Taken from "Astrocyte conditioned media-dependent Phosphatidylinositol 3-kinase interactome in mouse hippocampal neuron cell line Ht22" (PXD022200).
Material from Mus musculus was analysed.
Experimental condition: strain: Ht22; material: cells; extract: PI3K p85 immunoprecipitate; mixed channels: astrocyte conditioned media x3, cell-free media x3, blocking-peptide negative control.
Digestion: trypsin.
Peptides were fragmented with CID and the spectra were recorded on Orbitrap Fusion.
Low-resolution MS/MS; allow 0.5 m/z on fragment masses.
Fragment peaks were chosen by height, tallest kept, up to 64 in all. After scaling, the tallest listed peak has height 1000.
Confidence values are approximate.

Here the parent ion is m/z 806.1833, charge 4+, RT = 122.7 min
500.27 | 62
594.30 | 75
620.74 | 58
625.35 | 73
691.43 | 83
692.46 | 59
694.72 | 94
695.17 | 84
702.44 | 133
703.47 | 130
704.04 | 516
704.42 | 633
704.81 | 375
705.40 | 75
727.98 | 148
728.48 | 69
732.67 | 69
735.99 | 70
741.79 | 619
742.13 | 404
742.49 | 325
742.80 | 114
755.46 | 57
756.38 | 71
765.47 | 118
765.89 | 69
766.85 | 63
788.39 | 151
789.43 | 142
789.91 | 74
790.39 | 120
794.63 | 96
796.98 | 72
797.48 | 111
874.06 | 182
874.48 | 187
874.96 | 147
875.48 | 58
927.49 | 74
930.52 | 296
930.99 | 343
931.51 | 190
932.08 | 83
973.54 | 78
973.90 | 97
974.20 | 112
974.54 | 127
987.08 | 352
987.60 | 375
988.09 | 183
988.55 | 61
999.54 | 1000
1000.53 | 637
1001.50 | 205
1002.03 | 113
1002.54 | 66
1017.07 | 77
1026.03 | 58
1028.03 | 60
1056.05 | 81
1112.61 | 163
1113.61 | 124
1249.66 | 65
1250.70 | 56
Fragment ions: 788.39 [y6], 999.54 [y8], 500.27 [y8++], 1112.61 [y9], 1249.66 [y10], 625.35 [y10++], 727.98 [b7++], 874.06 [b9++], 930.52 [b10++], 987.08 [b11++], 1056.05 [b12++], 704.42 [b12+++], 741.79 [b13+++], 974.20 [b19+++], 1000.53 [y8 13C], 1113.61 [y9 13C], 1250.70 [y10 13C]
Top hit: [iTRAQ8plex]-K[iTRAQ8plex]EQQNAFYEILHLPNLNEEQR
How sure: probable, 85%
Mods: an iTRAQ 8-plex tag on the N-terminus and an iTRAQ 8-plex tag on K1
Molecular formula: C129[13C]14H225N39[15N]2O43
Calculated monoisotopic mass: 3220.7090 Da
Precursor mass error: -1.5 ppm
Backbone bonds with an ion: 8 of 20
Termini: one end was not made by the enzyme